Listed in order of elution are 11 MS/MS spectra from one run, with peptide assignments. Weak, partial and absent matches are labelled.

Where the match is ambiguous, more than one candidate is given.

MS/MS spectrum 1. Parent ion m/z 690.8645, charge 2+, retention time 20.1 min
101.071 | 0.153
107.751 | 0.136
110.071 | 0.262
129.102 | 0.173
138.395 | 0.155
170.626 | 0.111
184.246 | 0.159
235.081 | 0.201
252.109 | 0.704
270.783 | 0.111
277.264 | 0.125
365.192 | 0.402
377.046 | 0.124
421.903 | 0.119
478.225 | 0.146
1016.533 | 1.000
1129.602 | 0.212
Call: NHLPSTTSTPGLR (0.60)
Matched peaks:
* 1016.533 = y10
* 252.109 = b2
* 365.192 = b3
* 110.071 = imm. H
* 1129.602 = y11
* 235.081 = b2-NH3

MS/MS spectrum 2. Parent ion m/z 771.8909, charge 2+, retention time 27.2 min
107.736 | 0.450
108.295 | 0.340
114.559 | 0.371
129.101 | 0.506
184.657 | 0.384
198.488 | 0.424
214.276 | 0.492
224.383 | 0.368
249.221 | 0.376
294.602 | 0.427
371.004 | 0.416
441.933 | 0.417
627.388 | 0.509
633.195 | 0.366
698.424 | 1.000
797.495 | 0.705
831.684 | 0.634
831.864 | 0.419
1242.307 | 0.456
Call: TGDDEDLVAVQRPK (0.90)
Matched peaks:
* 698.424 = y6
* 797.495 = y7
* 627.388 = y5
* 129.101 = y1-H2O
* 633.195 = b6

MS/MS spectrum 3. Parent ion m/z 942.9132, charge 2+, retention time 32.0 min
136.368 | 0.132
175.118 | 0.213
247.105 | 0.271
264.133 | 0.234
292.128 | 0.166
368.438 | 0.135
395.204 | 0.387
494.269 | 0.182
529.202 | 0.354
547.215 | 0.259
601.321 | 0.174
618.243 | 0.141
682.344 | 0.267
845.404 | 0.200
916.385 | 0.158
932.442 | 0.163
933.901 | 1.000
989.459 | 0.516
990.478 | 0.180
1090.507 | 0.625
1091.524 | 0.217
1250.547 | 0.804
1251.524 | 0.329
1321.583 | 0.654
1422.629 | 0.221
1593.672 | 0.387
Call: QYGNTAC[Carbamidomethyl]TGSYSTVGYR (0.99)
Matched peaks:
* 933.901 = parent-H2O++
* 1250.547 = y11
* 1321.583 = y12
* 1090.507 = y10
* 989.459 = y9
* 395.204 = y3
* 1593.672 = y15
* 682.344 = y6
* 547.215 = b5-NH3
* 264.133 = a2
* 1422.629 = y13
* 175.118 = y1
* 845.404 = y7
* 494.269 = y4
* 292.128 = b2
* 932.442 = y8
* 618.243 = b6-NH3

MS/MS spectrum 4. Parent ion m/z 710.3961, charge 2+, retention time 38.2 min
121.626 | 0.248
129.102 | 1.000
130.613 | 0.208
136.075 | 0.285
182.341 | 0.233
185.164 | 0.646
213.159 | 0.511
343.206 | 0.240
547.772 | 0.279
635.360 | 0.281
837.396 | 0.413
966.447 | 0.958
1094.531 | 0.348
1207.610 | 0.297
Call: VILKESDEFIAR (0.90)
Matched peaks:
* 966.447 = y8
* 185.164 = a2
* 213.159 = b2
* 837.396 = y7
* 1094.531 = y9
* 1207.610 = y10
* 635.360 = y5
* 547.772 = y9++

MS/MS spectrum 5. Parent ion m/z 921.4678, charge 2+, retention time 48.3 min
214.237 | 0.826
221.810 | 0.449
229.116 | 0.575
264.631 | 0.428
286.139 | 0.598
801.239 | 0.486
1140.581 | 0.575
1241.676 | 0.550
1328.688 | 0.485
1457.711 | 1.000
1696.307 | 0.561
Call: IDGVESTEAANFYLGKK (0.90)
Matched peaks:
* 1457.711 = y13
* 286.139 = b3
* 229.116 = b2
* 1241.676 = y11
* 1328.688 = y12

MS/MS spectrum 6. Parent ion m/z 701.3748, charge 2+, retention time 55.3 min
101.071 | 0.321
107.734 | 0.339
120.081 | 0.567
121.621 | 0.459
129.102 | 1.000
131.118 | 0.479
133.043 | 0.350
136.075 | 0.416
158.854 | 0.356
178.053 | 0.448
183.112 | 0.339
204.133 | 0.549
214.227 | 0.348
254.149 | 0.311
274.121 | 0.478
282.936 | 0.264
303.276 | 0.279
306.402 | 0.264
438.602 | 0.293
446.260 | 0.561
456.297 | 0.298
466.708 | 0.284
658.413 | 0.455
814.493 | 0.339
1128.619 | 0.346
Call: IC[Carbamidomethyl]AQDGVLVELGK (0.90)
Matched peaks:
* 129.102 = y1-H2O
* 446.260 = y4
* 204.133 = y2
* 274.121 = b2
* 658.413 = y6
* 133.043 = imm. C(cam)
* 1128.619 = y11
* 814.493 = y8
* 101.071 = imm. Q

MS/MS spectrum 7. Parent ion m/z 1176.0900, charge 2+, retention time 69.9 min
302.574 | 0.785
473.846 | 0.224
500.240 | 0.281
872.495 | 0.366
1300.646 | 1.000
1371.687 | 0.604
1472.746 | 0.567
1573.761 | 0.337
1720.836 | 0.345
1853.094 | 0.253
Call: ISSETIFTTAPDTDSAGLVGVNR (0.90)
Matched peaks:
* 1300.646 = y13
* 1371.687 = y14
* 1472.746 = y15
* 872.495 = y9
* 1720.836 = y17
* 1573.761 = y16
* 500.240 = b5-H2O

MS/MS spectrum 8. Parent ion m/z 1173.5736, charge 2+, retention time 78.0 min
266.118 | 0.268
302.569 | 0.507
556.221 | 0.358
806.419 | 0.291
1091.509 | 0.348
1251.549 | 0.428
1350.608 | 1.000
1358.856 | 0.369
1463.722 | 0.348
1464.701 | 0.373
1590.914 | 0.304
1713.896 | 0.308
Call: TIPDEVDIIVC[Carbamidomethyl]GGGSTGC[Carbamidomethyl]VIAGR (0.60)
Matched peaks:
* 1350.608 = y14
* 1251.549 = y13
* 556.221 = int PDEVD
* 1091.509 = y12
* 1463.722 = y15

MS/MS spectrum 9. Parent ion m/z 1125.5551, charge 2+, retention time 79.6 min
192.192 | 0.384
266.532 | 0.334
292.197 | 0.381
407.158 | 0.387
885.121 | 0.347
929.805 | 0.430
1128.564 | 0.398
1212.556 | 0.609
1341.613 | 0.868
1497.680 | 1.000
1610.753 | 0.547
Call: LSGADPVLGVEMASTGEVASFGR (0.60)
Matched peaks:
* 1497.680 = y15
* 1341.613 = y13
* 1212.556 = y12
* 1610.753 = y16

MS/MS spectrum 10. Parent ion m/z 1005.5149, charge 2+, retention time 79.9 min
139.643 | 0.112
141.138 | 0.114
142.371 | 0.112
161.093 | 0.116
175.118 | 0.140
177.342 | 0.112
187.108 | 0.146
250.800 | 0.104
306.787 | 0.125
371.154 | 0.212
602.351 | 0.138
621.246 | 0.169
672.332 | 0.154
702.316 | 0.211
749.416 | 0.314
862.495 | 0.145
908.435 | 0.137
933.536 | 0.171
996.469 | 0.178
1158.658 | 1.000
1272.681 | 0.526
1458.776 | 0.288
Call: ETTGYSVNPQALFDIQVK (0.90)
Matched peaks:
* 1158.658 = y10
* 1272.681 = y11
* 749.416 = y6
* 1458.776 = y13
* 371.154 = b4-H2O
* 933.536 = y8
* 621.246 = b6-H2O
* 672.332 = int PQALFD
* 187.108 = int SV
* 862.495 = y7
* 602.351 = y5

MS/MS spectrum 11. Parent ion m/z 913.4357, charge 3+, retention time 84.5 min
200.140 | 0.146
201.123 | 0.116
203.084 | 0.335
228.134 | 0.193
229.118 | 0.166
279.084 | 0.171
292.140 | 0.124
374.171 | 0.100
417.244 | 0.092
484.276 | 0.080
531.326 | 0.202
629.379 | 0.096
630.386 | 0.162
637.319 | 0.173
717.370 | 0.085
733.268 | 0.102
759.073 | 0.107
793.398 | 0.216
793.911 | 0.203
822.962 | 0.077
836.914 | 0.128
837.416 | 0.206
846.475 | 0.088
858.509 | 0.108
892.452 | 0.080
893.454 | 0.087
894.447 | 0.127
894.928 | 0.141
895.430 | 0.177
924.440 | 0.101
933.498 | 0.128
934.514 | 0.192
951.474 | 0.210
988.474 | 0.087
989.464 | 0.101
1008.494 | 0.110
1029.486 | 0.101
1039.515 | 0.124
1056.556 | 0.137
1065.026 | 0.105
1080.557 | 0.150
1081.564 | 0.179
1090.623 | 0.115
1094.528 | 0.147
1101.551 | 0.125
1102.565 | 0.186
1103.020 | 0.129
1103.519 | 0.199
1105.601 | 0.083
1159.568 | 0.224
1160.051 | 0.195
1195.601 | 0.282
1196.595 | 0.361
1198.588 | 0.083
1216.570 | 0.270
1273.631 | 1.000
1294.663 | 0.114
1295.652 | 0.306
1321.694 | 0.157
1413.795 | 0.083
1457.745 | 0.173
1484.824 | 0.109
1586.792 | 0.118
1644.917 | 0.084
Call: MM[Oxidation]SETC[Carbamidomethyl]LLAEVAIPHFNVFDELR (0.60) / M[Oxidation]MSETC[Carbamidomethyl]LLAEVAIPHFNVFDELR (0.30)
Too few site-determining ions to place the modification firmly.
Matched peaks (top candidate):
* 1273.631 = y10
* 1159.568 = y9-NH3
* 1457.745 = y12
* 637.319 = y10++
* 279.084 = b2
* 1039.515 = y8
* 417.244 = y3
* 893.454 = y7 13C
* 892.452 = y7

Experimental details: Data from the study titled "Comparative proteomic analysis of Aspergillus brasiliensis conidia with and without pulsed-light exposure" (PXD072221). This one is from Aspergillus brasiliensis CBS 101740. The sample was digested using trypsin. The mass spectrometer used for acquisition was Q Exactive HF.